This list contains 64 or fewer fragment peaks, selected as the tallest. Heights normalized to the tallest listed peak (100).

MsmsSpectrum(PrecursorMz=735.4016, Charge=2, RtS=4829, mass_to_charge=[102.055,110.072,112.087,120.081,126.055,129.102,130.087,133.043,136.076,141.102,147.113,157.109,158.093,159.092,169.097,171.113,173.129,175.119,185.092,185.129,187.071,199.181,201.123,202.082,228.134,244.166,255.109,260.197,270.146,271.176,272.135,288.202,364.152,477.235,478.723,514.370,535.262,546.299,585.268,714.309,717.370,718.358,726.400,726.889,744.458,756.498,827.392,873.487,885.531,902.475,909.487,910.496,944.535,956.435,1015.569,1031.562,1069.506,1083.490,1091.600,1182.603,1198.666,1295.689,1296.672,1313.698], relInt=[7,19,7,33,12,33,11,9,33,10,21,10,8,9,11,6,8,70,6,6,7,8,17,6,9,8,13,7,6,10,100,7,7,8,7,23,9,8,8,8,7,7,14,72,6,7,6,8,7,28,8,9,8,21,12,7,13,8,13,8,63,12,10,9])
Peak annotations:
y1 +R: 175.119
y2 +L: 288.202
y4 +IL: 514.370
y6 +IE: 756.498
y7 +E: 885.531
y10 +PSE: 1198.666
y11 +D: 1313.698
b2 +RD: 272.135
b5 +PSE: 585.268
b6 +E: 714.309
b7 +I: 827.392
b8 +E: 956.435
b8(2+): 478.723
b9 +I: 1069.506
b9(2+): 535.262
b10 +L: 1182.603
b11 +L: 1295.689
y1-H2O: 157.109
y1-NH3: 158.093
y2-NH3: 271.176
y11-NH3: 1296.672
b2-NH3: 255.109
precursor-H2O(2+): 726.400
precursor-NH3(2+): 726.889
internal PS: 185.092
imm E: 102.055
imm R-NH3: 112.087
Peptide candidates:
- RDPSEEIEILLR, 0.99
Molecular formula: C63H108N18O22
Mass error: +0.1 ppm
Explained intensity: 55%
Cleavages seen: 9 of 11
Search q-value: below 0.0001
Residues the ladder does not order: P3-E5

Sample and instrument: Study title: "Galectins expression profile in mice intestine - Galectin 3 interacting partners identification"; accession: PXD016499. Species: Mus musculus. Conditions of this sample: strain: C57BL/6; material: jejunum enterocytes. Digestion enzyme: trypsin. The data were collected using HCD fragmentation.